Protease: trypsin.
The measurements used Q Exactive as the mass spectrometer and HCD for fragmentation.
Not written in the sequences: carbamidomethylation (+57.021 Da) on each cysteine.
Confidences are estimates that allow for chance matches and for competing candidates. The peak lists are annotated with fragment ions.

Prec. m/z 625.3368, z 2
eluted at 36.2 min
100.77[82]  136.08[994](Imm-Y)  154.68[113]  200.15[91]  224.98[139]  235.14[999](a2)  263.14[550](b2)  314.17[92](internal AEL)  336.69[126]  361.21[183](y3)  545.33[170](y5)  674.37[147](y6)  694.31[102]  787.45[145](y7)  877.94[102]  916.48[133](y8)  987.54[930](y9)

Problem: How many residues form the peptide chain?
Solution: Peptide length = 11 residues.

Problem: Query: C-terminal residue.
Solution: Lysine, written K.

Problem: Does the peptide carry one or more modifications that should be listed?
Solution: No reportable modification.

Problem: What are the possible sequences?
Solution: VYAELEAIVDK, probability 99%

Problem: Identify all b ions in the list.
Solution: b2.

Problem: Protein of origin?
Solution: BAR domain-containing protein (ANN_20995, A0ABQ8SF00), residues 205 to 215.

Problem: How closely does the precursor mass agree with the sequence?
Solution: The theoretical value, m/z 625.3374, yields a relative error of -0.9 ppm.

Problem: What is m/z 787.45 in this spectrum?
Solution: Assignment for m/z 787.45: y7, i.e. the last 7 residues (LEAIVDK), charge 1+.